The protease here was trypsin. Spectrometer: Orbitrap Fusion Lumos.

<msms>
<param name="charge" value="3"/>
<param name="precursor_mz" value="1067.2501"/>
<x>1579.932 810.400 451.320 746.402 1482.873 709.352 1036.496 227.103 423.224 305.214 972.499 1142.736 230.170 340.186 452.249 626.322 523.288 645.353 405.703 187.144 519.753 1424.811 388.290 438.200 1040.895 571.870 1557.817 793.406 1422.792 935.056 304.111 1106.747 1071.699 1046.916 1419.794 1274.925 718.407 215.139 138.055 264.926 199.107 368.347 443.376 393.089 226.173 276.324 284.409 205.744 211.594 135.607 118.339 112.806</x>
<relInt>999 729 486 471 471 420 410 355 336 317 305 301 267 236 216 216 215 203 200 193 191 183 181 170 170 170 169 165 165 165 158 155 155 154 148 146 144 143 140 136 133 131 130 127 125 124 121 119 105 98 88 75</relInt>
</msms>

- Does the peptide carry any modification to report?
  Affirmative: a TMTpro tag on the N-terminus, oxidation on M1, a TMTpro tag on K20 and a TMTpro tag on K21.

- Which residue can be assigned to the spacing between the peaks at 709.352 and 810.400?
  Difference 101.048, in line with threonine (T) (residue mass 101.048).

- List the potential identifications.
  (tmtpro)-M(ox)AGETPELTLEQPPQDASTK(tmtpro)K(tmtpro)
Assignment confidence: high, 99%

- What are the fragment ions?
  451.320 [y1], 1071.699 [y4], 1142.736 [y5], 571.870 [y5++], 1482.873 [y8], 1579.932 [y9], 452.249 [b1], 523.288 [b2], 709.352 [b4], 810.400 [b5], 1036.496 [b7], 645.353 [b4-CH4SO], 746.402 [b5-CH4SO], 972.499 [b7-CH4SO], 340.186 [int. PEL], 438.200 [int. PPQD], 305.214 [tag ion]

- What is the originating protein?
  Apoptosis regulator BAX (Bax, Q07813), residues 38 to 58 (other genes whose proteins hold it: 1).

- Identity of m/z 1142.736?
  That peak, m/z 1142.736, is y5: the last 5 residues (ASTKK), charge 1+.

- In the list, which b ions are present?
  b1, b2, b4, b5 and b7.

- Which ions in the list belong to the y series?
  y1, y4, y5, y8 and y9.